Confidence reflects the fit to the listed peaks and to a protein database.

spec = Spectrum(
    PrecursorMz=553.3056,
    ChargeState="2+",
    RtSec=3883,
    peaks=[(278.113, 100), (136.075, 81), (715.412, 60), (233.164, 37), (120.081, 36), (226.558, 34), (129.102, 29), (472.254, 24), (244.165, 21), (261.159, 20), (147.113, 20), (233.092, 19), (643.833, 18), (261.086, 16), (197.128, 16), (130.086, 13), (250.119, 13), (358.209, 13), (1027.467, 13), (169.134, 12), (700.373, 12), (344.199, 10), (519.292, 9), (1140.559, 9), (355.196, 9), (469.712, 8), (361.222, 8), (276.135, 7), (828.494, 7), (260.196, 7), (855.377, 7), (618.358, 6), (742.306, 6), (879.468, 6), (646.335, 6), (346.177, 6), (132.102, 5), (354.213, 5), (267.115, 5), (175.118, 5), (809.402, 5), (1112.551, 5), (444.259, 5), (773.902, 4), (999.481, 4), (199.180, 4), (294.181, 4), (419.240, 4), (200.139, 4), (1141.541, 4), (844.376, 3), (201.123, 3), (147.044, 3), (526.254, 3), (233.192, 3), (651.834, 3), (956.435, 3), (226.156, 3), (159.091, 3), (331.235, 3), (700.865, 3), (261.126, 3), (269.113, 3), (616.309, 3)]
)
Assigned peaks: {"y(1) +K": 147.113, "y(2) +P": 244.165, "y(4) +FQ": 519.292, "y(5) +V": 618.358, "y(6) +P": 715.412, "y(6)(2+)": 358.209, "y(7) +I": 828.494, "b(2) +YN": 278.113, "y(1)-H2O": 129.102, "y(1)-NH3": 130.086, "y(2)-H2O": 226.156, "y(3)-H2O": 354.213, "y(3)-NH3": 355.196, "b(2)-NH3": 261.086, "a(2)": 250.119, "internal-PV-CO": 169.134, "internal-PV": 197.128, "internal-FQ": 276.135, "internal-PVF": 344.199, "internal-PVFQ": 472.254, "immonium F": 120.081, "immonium Y": 136.075}
Proposed sequence: YNIPVFQPK
Conf.: 0.99
Mods: none | Elemental formula: C54H80N12O13 | Theoretical neutral mass: 1104.5968 Da | Mass error: -0.1 ppm | Bond coverage: 6 of 8 | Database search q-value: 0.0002 | From protein: Methionyl-tRNA formyltransferase (fmt, H9UD23) | Residues: 64-72 | Protein's organism: Fervidobacterium pennivorans | Observed mass: 1104.597 Da | Order not shown by the fragments: Y1-N2, F6-Q7

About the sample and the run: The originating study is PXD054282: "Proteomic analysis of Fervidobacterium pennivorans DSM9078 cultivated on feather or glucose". Derived from Fervidobacterium pennivorans DSM 9078. Sample details: strain: DSM 9078; genome: CP003260. Digestion was done with trypsin. The data come from Orbitrap Exploris 480.